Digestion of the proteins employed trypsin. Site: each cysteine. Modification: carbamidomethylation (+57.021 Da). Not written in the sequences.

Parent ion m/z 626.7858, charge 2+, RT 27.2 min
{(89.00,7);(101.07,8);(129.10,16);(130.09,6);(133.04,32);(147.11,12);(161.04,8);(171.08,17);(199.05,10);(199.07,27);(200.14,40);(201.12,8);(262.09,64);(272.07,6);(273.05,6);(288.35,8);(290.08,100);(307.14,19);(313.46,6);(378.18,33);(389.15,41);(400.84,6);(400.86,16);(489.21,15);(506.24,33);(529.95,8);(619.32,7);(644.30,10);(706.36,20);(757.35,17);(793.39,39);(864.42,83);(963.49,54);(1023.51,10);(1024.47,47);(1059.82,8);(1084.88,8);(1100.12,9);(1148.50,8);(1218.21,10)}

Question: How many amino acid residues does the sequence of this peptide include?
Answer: Number of residues: 11.

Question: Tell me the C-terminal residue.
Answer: That is lysine (K).

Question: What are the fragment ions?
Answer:
101.07	Imm-Q
129.10	y1-H2O
130.09	y1-NH3
133.04	a1
147.11	y1
201.12	int. SI
262.09	a2
272.07	b2-H2O
290.08	b2
307.14	y2
378.18	y3
389.15	b3
489.21	y4-NH3
506.24	y4
619.32	y5
706.36	y6
793.39	y7
864.42	y8
963.49	y9

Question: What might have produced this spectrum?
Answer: CEVASSIQACK, 99%

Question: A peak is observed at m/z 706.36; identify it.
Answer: Peak m/z 706.36 -> y6: the last 6 residues (SIQACK), charge 1+.

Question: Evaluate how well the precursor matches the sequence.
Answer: The calculated m/z is 626.7867, so the error is -1.4 ppm.

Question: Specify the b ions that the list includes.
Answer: b2 and b3.